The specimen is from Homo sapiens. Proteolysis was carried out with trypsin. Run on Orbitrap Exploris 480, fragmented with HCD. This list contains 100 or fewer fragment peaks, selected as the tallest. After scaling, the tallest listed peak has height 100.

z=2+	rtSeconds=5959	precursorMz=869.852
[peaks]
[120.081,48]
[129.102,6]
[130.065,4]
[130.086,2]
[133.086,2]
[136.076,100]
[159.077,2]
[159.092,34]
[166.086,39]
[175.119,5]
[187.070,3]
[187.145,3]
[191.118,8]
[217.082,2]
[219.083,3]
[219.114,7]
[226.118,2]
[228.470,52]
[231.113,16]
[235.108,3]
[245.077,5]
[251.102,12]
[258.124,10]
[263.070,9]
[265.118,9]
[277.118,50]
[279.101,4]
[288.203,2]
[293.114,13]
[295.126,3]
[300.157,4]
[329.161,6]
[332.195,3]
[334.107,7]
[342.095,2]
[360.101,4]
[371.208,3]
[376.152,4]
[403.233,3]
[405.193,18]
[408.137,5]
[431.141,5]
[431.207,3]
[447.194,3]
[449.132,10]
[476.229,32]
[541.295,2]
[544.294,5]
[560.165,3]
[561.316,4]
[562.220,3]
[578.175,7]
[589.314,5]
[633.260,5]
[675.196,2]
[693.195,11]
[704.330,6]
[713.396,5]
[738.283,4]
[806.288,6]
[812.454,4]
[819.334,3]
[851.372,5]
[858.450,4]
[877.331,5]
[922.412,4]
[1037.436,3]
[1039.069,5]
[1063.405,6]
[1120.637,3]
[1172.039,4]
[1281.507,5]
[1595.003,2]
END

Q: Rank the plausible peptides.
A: FAWAIDM(ox)ADEDYEF [99%]

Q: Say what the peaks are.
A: y1+ (166.086) | y2+ (295.126) | b2+ (219.114) | b3+ (405.193) | b4+ (476.229) | b5+ (589.314) | b6+ (704.330) | b7+ (851.372) | b8+ (922.412) | b9+ (1037.436) | b11+ (1281.507) | y2-H2O+ (277.118) | a2+ (191.118) | a5+ (561.316) | int AD-CO (159.077) | int AD (187.070) | int DE-CO (217.082) | int DE (245.077) | int AW (258.124) | int DM(ox) (263.070) | int YE-CO (265.118) | int YE (293.114) | int AID (300.157) | int AWA (329.161) | int DM(ox)A (334.107) | int DED-H2O (342.095) | int DED (360.101) | int WAI (371.208) | int IDM(ox) (376.152) | int EDY (408.137) | int ADED (431.141) | int DM(ox)AD (449.132) | imm. F (120.081) | imm. Y (136.076) | imm. W (159.092)

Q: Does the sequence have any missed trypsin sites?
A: None were missed.

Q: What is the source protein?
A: DNA topoisomerase 1 (TOP1, P11387), residues 752 to 765.

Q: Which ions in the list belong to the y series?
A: y1 and y2.

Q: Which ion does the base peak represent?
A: m/z 136.076 is imm. Y: the immonium ion of tyrosine.